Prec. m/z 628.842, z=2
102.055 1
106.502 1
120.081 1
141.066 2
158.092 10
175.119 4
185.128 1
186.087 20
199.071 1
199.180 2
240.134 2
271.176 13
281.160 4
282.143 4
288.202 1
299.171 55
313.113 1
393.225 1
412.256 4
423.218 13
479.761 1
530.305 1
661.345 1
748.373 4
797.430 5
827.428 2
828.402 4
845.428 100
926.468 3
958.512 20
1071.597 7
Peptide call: NALLPSMQNLR
Certainty: 99%
Modified residues: none | Theoretical neutral mass: 1255.6707 Da | Backbone bonds with an ion: 8 of 10 | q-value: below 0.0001 | Order not fixed by the main ion series: N1-A2, Q8-N9
Ion assignments:
  175.119 y1
  288.202 y2
  530.305 y4
  661.345 y5
  748.373 y6
  845.428 y7
  423.218 y7^2
  958.512 y8
  479.761 y8^2
  1071.597 y9
  186.087 b2
  299.171 b3
  412.256 b4
  828.402 y7-NH3
  281.160 b3-H2O
  282.143 b3-NH3
  158.092 a2
  271.176 a3
  185.128 internal AL

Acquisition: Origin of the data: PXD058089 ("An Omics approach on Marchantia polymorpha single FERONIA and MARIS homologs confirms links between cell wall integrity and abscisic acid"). The biological material was derived from Marchantia polymorpha. The protein sample was treated with trypsin for digestion. Which instrument and fragmentation? Q Exactive Plus and HCD.